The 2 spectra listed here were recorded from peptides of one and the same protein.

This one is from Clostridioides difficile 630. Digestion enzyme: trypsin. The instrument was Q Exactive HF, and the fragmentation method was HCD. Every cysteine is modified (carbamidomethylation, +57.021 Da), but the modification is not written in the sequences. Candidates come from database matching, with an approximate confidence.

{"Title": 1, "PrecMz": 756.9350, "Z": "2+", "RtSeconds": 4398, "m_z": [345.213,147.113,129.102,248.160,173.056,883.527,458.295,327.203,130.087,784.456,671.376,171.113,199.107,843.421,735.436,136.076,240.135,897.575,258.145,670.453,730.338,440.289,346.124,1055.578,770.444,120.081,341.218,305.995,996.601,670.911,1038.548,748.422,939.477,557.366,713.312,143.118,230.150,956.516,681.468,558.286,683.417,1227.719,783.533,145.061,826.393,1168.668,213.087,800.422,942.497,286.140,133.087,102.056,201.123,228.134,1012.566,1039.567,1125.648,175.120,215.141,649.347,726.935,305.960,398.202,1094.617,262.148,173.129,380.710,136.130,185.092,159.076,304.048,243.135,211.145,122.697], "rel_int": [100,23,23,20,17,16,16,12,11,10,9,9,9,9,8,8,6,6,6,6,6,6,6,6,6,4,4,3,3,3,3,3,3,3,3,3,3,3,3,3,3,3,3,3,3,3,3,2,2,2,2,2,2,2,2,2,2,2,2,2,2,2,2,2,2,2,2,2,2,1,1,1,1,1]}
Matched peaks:
y1 +K: 147.113
y2 +T: 248.160
y3 +P: 345.213
y4 +I: 458.295
y5 +V: 557.366
y6 +I: 670.453
y7 +I: 783.533
y8 +N: 897.575
y11 +SDK: 1227.719
y12(2+) +L: 670.911
b1 +(+43.01)-E: 173.056
b2 +L: 286.140
b6: 730.338
b7 +I: 843.421
b9 +IV: 1055.578
b10 +I: 1168.668
y1-H2O: 129.102
y1-NH3: 130.087
y2-H2O: 230.150
y3-H2O: 327.203
y4-H2O: 440.289
b6-NH3: 713.312
b7-NH3: 826.393
b8-NH3: 939.477
b9-NH3: 1038.548
a1: 145.061
a2: 258.145
p-NH3(2+): 748.422
internal-PT-CO: 171.113
internal-LS-CO: 173.129
internal-PT: 199.107
internal-LS: 201.123
internal-IP: 211.145
internal-NI: 228.134
internal-NII: 341.218
immonium E: 102.056
First choice: (+43.01)-ELSDKNIIVIPTK
Confidence: good

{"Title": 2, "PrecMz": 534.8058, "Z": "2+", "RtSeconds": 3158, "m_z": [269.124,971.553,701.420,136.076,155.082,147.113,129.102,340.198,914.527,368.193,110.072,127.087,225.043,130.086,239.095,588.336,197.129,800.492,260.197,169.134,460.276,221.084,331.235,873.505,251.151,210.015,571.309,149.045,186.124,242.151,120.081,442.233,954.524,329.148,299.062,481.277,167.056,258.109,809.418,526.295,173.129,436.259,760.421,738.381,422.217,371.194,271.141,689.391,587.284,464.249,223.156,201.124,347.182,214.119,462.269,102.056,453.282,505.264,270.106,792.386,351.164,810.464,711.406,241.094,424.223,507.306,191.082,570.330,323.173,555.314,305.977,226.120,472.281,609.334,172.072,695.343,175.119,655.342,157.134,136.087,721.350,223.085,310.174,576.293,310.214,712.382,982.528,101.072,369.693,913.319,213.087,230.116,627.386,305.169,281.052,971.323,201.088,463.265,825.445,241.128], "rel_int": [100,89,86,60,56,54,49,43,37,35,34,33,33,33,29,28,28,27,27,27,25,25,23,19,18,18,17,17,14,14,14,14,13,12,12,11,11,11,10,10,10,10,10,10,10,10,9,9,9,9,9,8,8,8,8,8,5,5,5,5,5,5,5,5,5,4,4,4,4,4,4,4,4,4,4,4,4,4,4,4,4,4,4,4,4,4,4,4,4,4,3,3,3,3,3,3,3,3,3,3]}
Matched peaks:
y1 +K: 147.113
y2 +L: 260.197
y3 +A: 331.235
y4 +E: 460.276
y5 +Q: 588.336
y6 +L: 701.420
y7 +V: 800.492
y8 +N: 914.527
y9 +G: 971.553
b2 +PG: 155.082
b3 +N: 269.124
b4 +V: 368.193
b5 +L: 481.277
b6 +Q: 609.334
b7 +E: 738.381
b8 +A: 809.418
y1-H2O: 129.102
y1-NH3: 130.086
y5-H2O: 570.330
y5-NH3: 571.309
y9-NH3: 954.524
b4-NH3: 351.164
b5-H2O: 463.265
b5-NH3: 464.249
b7-NH3: 721.350
b8-NH3: 792.386
a2: 127.087
a3: 241.128
a4: 340.198
a5: 453.282
p-NH3(2+): 526.295
internal-GN: 172.072
internal-NV-CO: 186.124
internal-EA: 201.088
internal-NV: 214.119
internal-QE-CO: 230.116
internal-LQ: 242.151
internal-QE: 258.109
internal-GNV: 271.141
internal-QEA: 329.148
internal-LQE: 371.194
internal-LQEA: 442.233
immonium Q: 101.072
immonium E: 102.056
First choice: PGNVLQEALK
Confidence: firm

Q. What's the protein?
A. Phosphatase (CD630_25610, Q182P9).

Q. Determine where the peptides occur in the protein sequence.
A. PGNVLQEALK (283-292), ELSDKNIIVIPTK (399-411).

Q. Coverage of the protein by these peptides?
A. 4% of the protein: 23 of 547 residues.